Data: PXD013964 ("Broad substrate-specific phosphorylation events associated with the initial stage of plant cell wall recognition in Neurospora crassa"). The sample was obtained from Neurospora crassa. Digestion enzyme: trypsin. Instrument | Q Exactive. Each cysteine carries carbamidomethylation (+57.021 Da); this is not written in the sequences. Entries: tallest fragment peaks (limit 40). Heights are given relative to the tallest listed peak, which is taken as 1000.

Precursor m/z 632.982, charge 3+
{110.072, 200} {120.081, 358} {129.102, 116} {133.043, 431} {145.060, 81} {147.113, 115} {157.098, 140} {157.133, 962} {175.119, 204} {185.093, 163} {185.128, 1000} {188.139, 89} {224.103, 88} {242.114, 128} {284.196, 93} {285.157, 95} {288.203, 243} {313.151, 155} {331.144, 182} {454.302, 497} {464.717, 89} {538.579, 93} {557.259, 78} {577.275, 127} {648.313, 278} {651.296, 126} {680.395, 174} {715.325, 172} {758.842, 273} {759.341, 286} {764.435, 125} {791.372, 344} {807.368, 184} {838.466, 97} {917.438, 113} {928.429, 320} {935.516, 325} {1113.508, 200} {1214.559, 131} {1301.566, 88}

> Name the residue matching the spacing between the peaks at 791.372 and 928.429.
A difference of 137.057 is observed; it matches histidine (H), residue mass 137.059.

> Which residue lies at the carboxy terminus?
It is arginine (R).

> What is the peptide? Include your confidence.
AIVPSGASTGQHE(me)ACELR (confidence 0.90)

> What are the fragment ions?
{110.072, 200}[imm(H)] {120.081, 358}[unassigned] {129.102, 116}[unassigned] {133.043, 431}[imm(C(cam))] {145.060, 81}[int. SG] {147.113, 115}[unassigned] {157.098, 140}[int. PS-CO] {157.133, 962}[a2] {175.119, 204}[y1] {185.093, 163}[int. PS] {185.128, 1000}[b2] {188.139, 89}[unassigned] {224.103, 88}[int. PSG-H2O] {242.114, 128}[int. PSG] {284.196, 93}[b3] {285.157, 95}[unassigned] {288.203, 243}[y2] {313.151, 155}[int. PSGA] {331.144, 182}[unassigned] {454.302, 497}[unassigned] {464.717, 89}[y7++] {538.579, 93}[y15+++] {557.259, 78}[y9++] {577.275, 127}[y4] {648.313, 278}[y5] {651.296, 126}[y11++] {680.395, 174}[unassigned] {715.325, 172}[y13++] {758.842, 273}[y14++] {759.341, 286}[y14++ M+1] {764.435, 125}[unassigned] {791.372, 344}[y6] {807.368, 184}[y15++] {838.466, 97}[unassigned] {917.438, 113}[unassigned] {928.429, 320}[y7] {935.516, 325}[unassigned] {1113.508, 200}[y9] {1214.559, 131}[y10] {1301.566, 88}[unassigned]